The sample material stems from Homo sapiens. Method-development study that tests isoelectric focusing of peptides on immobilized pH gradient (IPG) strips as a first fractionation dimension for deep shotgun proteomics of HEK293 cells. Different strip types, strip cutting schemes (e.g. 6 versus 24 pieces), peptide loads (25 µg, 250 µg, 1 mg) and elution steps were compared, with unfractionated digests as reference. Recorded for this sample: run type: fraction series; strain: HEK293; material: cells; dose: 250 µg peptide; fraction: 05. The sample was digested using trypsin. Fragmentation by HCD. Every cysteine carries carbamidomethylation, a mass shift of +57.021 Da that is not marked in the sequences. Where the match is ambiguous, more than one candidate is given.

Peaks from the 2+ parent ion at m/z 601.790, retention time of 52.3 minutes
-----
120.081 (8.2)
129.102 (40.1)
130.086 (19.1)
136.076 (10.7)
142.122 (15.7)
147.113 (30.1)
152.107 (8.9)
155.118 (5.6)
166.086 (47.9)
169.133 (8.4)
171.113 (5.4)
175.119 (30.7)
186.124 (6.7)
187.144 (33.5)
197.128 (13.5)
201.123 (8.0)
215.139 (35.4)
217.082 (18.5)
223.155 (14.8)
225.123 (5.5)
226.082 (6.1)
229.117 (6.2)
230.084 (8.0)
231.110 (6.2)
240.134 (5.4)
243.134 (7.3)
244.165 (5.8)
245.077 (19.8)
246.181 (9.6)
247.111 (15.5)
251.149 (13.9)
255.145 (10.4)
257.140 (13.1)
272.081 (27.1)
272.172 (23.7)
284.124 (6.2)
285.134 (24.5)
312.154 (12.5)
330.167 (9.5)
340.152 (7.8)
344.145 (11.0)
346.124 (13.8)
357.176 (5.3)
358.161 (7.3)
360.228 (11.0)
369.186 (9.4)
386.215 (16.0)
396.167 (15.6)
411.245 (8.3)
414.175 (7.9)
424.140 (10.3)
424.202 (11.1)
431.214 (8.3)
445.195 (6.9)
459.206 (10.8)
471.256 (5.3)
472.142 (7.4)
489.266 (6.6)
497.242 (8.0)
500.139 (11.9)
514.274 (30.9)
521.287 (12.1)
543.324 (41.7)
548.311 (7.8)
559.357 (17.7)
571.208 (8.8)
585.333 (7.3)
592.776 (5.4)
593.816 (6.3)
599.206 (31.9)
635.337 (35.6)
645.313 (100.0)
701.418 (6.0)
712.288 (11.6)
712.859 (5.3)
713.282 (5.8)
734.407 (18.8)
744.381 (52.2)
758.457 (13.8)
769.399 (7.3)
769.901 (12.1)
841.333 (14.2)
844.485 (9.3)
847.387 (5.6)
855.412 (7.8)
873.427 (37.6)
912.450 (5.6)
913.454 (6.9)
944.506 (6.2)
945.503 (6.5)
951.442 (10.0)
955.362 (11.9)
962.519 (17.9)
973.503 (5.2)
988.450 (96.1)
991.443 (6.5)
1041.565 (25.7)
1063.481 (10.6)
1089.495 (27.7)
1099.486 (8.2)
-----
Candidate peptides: {"LTDQ(deam)VMQNPR": "fairly high, 90%"}
Monoisotopic mass: 1201.5761 Da; Bonds covered: 9 of 9; Source protein: Nucleosome assembly protein 1-like 4 (NAP1L4, Q99733); Residues the ladder does not order: none
Assigned peaks: y5+ at 645.313 | y8+ at 988.450 | y6+ at 744.381 | y7+ at 873.427 | b2+ at 215.139 | a2+ at 187.144 | y4+ at 514.274 | y1+ at 175.119 | y9+ at 1089.495 | y2+ at 272.172 | y3+ at 386.215 | internal-TDQ(deam) at 346.124 | b2-H2O+ at 197.128 | b3-H2O+ at 312.154 | internal-DQ(deam)V at 344.145 | b4+ at 459.206 | y2-NH3+ at 255.145 | b3+ at 330.167 | y3-NH3+ at 369.186 | a4+ at 431.214 | y4-NH3+ at 497.242 | internal-TDQ(deam)V at 445.195